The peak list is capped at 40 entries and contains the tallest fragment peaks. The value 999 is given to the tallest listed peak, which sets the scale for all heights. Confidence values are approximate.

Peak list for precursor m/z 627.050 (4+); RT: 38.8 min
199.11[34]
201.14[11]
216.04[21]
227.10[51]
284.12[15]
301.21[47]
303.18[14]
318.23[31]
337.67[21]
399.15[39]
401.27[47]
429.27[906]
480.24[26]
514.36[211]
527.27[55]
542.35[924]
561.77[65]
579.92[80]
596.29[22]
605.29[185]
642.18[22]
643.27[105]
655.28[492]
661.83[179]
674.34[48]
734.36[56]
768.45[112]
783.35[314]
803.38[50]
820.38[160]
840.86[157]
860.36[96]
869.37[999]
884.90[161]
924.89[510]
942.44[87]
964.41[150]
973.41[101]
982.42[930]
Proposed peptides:
* (+229.16)-AQIPEGDY(+79.97)LSYREFHSAGR: moderate, 80%
* (+229.16)-AQIPEGDYLS(+79.97)YREFHSAGR: very weak, 15%
Localization is not certain.
Protein: Erbin (ERBIN, Q96RT1)
Location: 1097-1115
Fragment assignments for the first candidate:
| m/z | ion |
|---|---|
| 199.11 | internal PE-CO |
| 216.04 | Y(ph) immonium |
| 227.10 | internal PE |
| 284.12 | internal PEG |
| 301.21 | b1 |
| 303.18 | y3 |
| 337.67 | y6^2 |
| 399.15 | internal PEGD |
| 401.27 | a2 |
| 429.27 | b2 |
| 480.24 | y8^2 |
| 514.36 | a3 |
| 527.27 | y5 |
| 542.35 | b3 |
| 561.77 | y9^2 |
| 579.92 | y14^3 |
| 596.29 | y10-H2O^2 |
| 605.29 | y10^2 |
| 642.18 | internal PEGDY(+79.97) |
| 655.28 | y16^3 |
| 661.83 | y11^2 |
| 674.34 | y6 |
| 768.45 | b5 |
| 783.35 | y12^2 |
| 803.38 | y7 |
| 840.86 | y13^2 |
| 860.36 | y14-H2O^2 |
| 869.37 | y14^2 |
| 924.89 | y15-H2O^2 |
| 973.41 | y16-H2O^2 |
| 982.42 | y16^2 |

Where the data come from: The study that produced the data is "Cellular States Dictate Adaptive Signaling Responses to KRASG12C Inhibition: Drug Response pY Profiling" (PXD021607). The sample under study is from Homo sapiens. The enzyme used for digestion was trypsin. Instrument | Q Exactive.